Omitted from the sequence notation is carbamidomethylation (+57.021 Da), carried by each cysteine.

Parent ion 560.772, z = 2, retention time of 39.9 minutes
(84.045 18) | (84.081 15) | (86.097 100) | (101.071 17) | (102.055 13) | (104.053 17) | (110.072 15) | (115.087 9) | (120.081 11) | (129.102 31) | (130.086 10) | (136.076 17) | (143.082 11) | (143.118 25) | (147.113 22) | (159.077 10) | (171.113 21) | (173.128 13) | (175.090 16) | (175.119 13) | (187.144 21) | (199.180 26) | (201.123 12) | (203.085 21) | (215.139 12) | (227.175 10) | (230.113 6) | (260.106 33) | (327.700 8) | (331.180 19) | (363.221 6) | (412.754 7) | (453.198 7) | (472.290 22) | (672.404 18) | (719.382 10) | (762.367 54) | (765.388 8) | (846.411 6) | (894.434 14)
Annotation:
  147.113 y1
  762.367 y6
  203.085 b2
  260.106 b3
  129.102 y1-H2O
  130.086 y1-NH3
  175.090 a2
  453.198 PPEE internal
  84.045 imm(E-H2O)
  84.081 imm(K-NH3)
  102.055 imm(E)
  104.053 imm(M)
  136.076 imm(Y)
Putative peptide: MAGVPPEEYK
Confidence: more likely than not, 70%
Measured neutral mass: 1119.529 Da

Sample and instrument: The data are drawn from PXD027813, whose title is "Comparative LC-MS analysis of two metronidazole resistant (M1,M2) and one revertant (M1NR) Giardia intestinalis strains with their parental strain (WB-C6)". Species of origin: Giardia lamblia ATCC 50803. Conditions of this sample: material: trophozoite cells; medium: TYI-S-33; strain: WB-C6; genotype: parental, metronidazole sensitive. Protease: trypsin. Mass spectrometer Q Exactive Plus, fragmentation HCD.